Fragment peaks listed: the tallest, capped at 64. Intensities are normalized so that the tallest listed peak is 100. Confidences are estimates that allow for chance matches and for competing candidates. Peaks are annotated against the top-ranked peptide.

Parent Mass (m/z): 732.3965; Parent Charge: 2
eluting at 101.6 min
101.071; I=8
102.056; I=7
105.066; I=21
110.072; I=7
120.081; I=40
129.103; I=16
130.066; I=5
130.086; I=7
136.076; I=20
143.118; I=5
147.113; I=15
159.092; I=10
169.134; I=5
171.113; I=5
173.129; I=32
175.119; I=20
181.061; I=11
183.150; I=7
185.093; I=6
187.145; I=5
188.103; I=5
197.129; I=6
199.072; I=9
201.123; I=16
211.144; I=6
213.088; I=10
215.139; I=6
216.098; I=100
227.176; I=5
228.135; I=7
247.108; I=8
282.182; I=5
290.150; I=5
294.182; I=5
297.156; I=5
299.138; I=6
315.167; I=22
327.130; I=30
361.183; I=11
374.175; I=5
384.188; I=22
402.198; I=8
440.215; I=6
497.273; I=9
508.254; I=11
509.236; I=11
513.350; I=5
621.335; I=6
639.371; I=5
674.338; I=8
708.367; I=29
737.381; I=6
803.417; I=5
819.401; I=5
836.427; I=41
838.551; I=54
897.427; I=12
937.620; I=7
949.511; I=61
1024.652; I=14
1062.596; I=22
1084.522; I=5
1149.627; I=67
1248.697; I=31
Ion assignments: 175.119 is y1 | 361.183 is y3 | 508.254 is y4 | 621.335 is y5 | 708.367 is y6 | 836.427 is y7 | 949.511 is y8 | 1062.596 is y9 | 1149.627 is y10 | 1248.697 is y11 | 216.098 is b2 | 315.167 is b3 | 402.198 is b4 | 819.401 is y7-17 | 199.072 is b2-17 | 297.156 is b3-18 | 384.188 is b4-18 | 497.273 is b5-18 | 188.103 is a2 | 173.129 is int(SI-28) | 201.123 is int(SI) | 227.176 is int(IL) | 228.135 is int(QV) | 101.071 is Imm-Q | 102.056 is Imm-E | 120.081 is Imm-F
Candidate peptides: {"SQVSILQSLFGER": "99%"}
Formula: C64H106N18O21; Precursor neutral mass: 1462.778 Da

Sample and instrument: The sample was prepared from Homo sapiens. Sample conditions: material: bladder tissue; method: LC-MS/MS, Q Exactive HF. Acquired with HCD fragmentation.